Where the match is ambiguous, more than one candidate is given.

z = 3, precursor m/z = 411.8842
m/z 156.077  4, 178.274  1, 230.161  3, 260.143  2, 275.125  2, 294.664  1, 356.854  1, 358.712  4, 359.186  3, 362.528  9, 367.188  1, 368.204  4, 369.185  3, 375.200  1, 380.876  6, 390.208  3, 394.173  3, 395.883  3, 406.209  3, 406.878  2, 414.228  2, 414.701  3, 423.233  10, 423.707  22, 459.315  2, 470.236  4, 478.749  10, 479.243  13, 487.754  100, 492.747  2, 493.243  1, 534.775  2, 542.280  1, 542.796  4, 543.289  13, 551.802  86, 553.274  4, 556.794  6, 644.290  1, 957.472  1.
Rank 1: MKEEQERRK
Est. probability: 0.99
Modified residues: none; Elemental formula: C49H88N18O17S; Mass error: +1.0 ppm; Explained intensity: 74%; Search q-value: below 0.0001; Observed mass: 1232.631 Da; Stretches of unproven order: Q5-E6, R7-K9
Assigned peaks: 459.32 [y3], 230.16 [y3++], 358.71 [y5++], 423.23 [y6++], 487.75 [y7++], 551.80 [y8++], 368.20 [y8+++], 260.14 [b2], 414.23 [y6-H2O++], 957.47 [y7-NH3], 478.75 [y7-H2O++], 479.24 [y7-NH3++], 542.80 [y8-H2O++], 543.29 [y8-NH3++], 406.21 [prec-NH3+++]

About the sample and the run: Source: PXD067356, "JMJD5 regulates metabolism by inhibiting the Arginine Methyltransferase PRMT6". The study covers Homo sapiens and Mus musculus. Sample details: genotype: JMJD5 catalytically dead mutant. Enzymatic digestion was performed using trypsin. Fragmentation was carried out by HCD, with Orbitrap Fusion Lumos as the instrument.